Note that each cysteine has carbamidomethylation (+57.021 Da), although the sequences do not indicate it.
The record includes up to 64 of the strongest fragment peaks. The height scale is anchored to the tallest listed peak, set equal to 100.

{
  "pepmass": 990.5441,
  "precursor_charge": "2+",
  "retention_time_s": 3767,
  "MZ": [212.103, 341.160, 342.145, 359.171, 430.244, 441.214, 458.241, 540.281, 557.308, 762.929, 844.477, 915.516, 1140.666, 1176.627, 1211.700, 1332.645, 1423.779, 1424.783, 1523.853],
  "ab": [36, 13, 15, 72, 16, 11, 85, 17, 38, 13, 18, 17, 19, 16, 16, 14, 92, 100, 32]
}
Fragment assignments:
844.477,y8
915.516,y9
1140.666,y11
1211.700,y12
1423.779,y14
212.103,b2
359.171,b3
458.241,b4
557.308,b5
341.160,b3-H2O
342.145,b3-NH3
441.214,b4-NH3
540.281,b5-NH3
430.244,a4
1424.783,y14 iso1
Putative peptide: NPFVVPDAPKAPEVTAVTK (0.90)
PTMs: none | Formula: C91H146N22O27 | Theoretical neutral mass: 1979.0728 Da | Matched intensity: 88% | Cleavages seen: 8 of 18

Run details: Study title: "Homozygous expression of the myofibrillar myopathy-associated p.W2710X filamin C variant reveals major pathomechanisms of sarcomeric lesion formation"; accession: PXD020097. Species: Mus musculus. Laser microdissection of type I and II soleus fiber sarcoplasm; formic acid lysis, reduction/alkylation, tryptic digestion; ~200 ng peptides on UltiMate 3000 nano LC coupled to Q Exactive, label-free DDA; Mascot search, spectral counting. Protease used: trypsin. These spectra were measured on Q Exactive.